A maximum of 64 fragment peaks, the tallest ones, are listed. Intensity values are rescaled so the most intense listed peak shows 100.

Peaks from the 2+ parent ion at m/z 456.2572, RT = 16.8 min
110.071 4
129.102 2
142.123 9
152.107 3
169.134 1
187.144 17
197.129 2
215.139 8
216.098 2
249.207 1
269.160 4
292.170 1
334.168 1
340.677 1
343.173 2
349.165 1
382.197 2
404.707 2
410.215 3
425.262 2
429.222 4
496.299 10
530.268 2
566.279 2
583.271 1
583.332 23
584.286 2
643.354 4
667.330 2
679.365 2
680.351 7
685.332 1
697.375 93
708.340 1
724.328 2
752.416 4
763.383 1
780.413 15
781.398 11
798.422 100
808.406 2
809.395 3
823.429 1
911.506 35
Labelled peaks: y2 269.160, y3 425.262, y4 496.299, y5 583.332, y5²⁺ 292.170, y6 697.375, y7 798.422, b2 215.139, b6 643.354, b7 780.413, y6-H2O 679.365, y6-NH3 680.351, y6-NH3²⁺ 340.677, y7-NH3 781.398, b2-H2O 197.129, b7-NH3 763.383, b7-NH3²⁺ 382.197, a2 187.144, a7 752.416, p 911.506, int TN 216.098, int NSAR 429.222, imm. H 110.071
Candidate: ITNSARHL, probability 0.99
Mods: none
Matched intensity: 89%
Cleavages seen: 7 of 7
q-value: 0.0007
Source protein: Serine/threonine-protein kinase Sgk1 (SGK1, O00141)
Residues: 320-327
Observed mass: 910.500 Da
Residues whose order the peaks leave open: none

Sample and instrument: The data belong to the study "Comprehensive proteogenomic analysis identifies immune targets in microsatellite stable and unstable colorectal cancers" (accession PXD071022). Organism of origin: Homo sapiens. Conditions of this sample: material: primary tumor tissue (colon); clinical group: colorectal adenocarcinoma; extract: HLA class I peptides (W6/32 immunoprecipitation). The peptides went into the measurement without being digested by a protease. Instrument used: Orbitrap Ascend.